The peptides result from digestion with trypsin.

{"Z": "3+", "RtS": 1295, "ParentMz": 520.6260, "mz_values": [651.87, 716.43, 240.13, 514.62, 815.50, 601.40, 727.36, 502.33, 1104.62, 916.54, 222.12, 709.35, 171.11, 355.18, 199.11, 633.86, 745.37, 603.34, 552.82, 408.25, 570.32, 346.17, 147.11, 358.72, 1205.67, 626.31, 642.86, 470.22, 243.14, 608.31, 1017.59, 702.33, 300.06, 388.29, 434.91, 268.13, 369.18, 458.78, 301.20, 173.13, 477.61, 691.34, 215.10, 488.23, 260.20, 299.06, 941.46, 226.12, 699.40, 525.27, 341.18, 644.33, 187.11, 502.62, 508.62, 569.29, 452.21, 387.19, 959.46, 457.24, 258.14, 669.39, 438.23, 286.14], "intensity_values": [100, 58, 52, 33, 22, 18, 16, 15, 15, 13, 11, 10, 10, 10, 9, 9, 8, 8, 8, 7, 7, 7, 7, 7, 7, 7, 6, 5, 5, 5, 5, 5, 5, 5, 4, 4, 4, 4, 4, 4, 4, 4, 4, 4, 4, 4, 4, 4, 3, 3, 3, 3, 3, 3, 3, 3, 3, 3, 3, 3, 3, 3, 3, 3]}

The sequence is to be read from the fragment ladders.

Precursor at m/z 520.6260 and 3+, hence neutral mass 1558.856 Da.

Reading the y ions from the C-terminus, with water plus a proton (19.018) as the start:
y1 147.11: +128.09 = K
y2 260.20: +113.09 = L/I
y3 388.29: +128.09 = K
y4 502.33: +114.04 = N
y5 601.40: +99.07 = V
y6 716.43: +115.03 = D
y7 815.50: +99.07 = V
y8 916.54: +101.04 = T
y9 1017.59: +101.05 = T
y10 1104.62: +87.03 = S
y11 1205.67: +101.05 = T
Step from the final y ion to the whole peptide (MH+): 354.19 = residues left unassigned

From a start of one proton (1.007), the b ions read from the N-terminal end:
b2 258.14: +257.13 = maybe A + W, or E + K, or R + T; order not shown
b ion 644.33: +386.19 = residues left unassigned
b ion 745.37: +101.04 = T
b ion 959.46: +214.09 = maybe D + V; order not shown

Given the precursor mass, the b ion at 258.14 and the y ion at 1205.67 break bonds that are 97.06 apart: P

Together the steps give (257.13 Da)PTSTTVDVNKLK, with each open stretch written as its mass. L is written for L/I.

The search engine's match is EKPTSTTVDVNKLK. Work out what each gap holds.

Gap 257.13 -> EK (257.138)
The peptide's calculated mass is 1558.857 Da.

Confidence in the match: 99%
Peak identities: 651.87 y12^2, 716.43 y6, 240.13 b2-H2O, 514.62 parent-H2O^3, 815.50 y7, 601.40 y5, 727.36 b7-H2O, 502.33 y4, 1104.62 y10, 916.54 y8, 171.11 internal PT-CO, 199.11 internal PT, 745.37 b7, 603.34 y11^2, 552.82 y10^2, 408.25 y7^2, 147.11 y1, 358.72 y6^2, 1205.67 y11, 626.31 b6-H2O, 642.86 y12-H2O^2, 243.14 internal NK, 1017.59 y9, 388.29 y3, 434.91 y12^3, 268.13 internal PTS-H2O, 458.78 y8^2, 301.20 y5^2, 477.61 y13^3, 215.10 internal VD, 488.23 internal PTSTT, 260.20 y2, 941.46 b9-H2O, 699.40 y6-NH3, 525.27 b5-H2O, 644.33 b6, 187.11 internal VD-CO, 387.19 internal PTST, 959.46 b9, 457.24 internal DVNK, 258.14 b2, 438.23 b4-H2O, 286.14 internal PTS